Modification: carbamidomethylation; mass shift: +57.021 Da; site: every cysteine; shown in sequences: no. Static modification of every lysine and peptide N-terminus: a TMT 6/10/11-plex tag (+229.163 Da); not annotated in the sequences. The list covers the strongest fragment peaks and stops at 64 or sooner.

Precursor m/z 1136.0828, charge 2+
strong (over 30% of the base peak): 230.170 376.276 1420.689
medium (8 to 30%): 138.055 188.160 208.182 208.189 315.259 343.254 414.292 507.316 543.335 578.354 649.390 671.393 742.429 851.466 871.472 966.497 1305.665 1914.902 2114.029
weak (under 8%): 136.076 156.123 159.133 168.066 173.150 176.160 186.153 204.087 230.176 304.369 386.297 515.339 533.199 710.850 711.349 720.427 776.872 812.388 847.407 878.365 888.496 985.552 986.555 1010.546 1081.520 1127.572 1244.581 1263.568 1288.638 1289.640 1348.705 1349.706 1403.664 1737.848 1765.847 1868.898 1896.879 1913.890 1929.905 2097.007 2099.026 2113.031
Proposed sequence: LAEQAERYDDMAAAMK
Confidence: firm, 99%
Formula: C91[13C]8H161N23[15N]2O31S2
Matched intensity: 68%
Bond coverage: 15 of 15
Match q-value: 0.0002
Precursor neutral mass: 2270.151 Da
Order not fixed by the main ion series: none
Ions assigned:
mz,ion
136.076,immonium Y
230.170,cleaved tag
315.259,a(1)
343.254,b(1)
376.276,y(1)
386.297,a(2)
414.292,b(2)
507.316,y(2)
515.339,a(3)
543.335,b(3)
578.354,y(3)
649.390,y(4)
671.393,b(4)
710.850,b(10)++
711.349,b(10)++ iso1
720.427,y(5)
742.429,b(5)
847.407,b(13)++
851.466,y(6)
871.472,b(6)
966.497,y(7)
1010.546,b(7)-NH3
1081.520,y(8)
1127.572,precursor-NH3++
1244.581,y(9)
1288.638,b(9)-NH3
1289.640,b(9)-NH3 iso1
1305.665,b(9)
1403.664,b(10)-NH3
1420.689,b(10)

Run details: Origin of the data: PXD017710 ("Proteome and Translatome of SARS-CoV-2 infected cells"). Organism of origin: Homo sapiens. Digestion enzyme: trypsin. Recorded with HCD fragmentation (instrument: Q Exactive HF).